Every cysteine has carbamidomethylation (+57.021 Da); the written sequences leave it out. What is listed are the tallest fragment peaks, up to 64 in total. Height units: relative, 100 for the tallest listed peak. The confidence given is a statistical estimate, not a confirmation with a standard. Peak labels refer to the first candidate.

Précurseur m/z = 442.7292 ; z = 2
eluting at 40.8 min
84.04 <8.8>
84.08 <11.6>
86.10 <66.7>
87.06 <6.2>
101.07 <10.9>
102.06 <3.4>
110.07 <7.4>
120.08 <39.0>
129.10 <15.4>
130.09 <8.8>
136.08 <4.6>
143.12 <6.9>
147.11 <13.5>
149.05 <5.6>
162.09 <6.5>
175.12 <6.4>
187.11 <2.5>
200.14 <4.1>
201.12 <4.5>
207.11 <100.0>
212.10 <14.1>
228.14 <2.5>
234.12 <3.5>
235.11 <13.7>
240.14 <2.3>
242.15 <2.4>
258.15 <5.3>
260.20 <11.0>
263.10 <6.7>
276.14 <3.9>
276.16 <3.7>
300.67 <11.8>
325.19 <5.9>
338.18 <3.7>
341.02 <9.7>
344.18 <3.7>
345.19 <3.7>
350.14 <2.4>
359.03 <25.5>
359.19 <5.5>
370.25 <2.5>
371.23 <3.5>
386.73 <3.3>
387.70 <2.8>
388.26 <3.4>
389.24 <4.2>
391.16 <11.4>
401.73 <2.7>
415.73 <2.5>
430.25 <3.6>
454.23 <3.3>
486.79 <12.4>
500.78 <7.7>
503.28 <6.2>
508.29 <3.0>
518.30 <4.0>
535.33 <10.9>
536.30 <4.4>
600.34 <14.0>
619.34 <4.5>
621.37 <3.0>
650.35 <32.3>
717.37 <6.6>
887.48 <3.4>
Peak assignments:
147.11 → y1 +K
260.20 → y2 +L
388.26 → y3 +Q
535.33 → y4 +F
650.35 → y5 +D
235.11 → b2 +SF
350.14 → b3 +D
129.10 → y1-H2O
130.09 → y1-NH3
370.25 → y3-H2O
371.23 → y3-NH3
518.30 → y4-NH3
207.11 → a2
242.15 → int QL
263.10 → int FD
276.14 → int FQ
391.16 → int DFQ
84.04 → imm(Q-NH3)
84.08 → imm(K-NH3)
86.10 → imm(L/I)
101.07 → imm(Q)
120.08 → imm(F)
Candidates, best first:
#1 SFDFQLK (prob. 98%)
Mods: none
Molecular formula: C42H61N9O12
Monoisotopic mass: 883.4440 Da
Precursor mass error: -0.1 ppm
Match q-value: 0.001
Neutral mass: 883.444 Da
Order taken from the database: S1-F2
Another precursor seems to contribute: ISHIEHIGIAVPNLEK, 4+, precursor 443.25. Ions: b2 201.12, y2 276.16, b3 338.18, y3 389.24, y4 503.28, y5 600.34, b6 717.37, b8 887.48

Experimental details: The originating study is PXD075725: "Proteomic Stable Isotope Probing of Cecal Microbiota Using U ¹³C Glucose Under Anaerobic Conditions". Conditions of this sample: organism: mouse cecal microbiota; treatment: 100% U-13C glucose labelling; medium: deoxygenated M9 medium with 0.3 g/L sodium thioglycolate; setting: anaerobic incubation. Peptides were produced with trypsin as the protease. The fragmentation method was HCD, and the measurements were made on Orbitrap Fusion Lumos.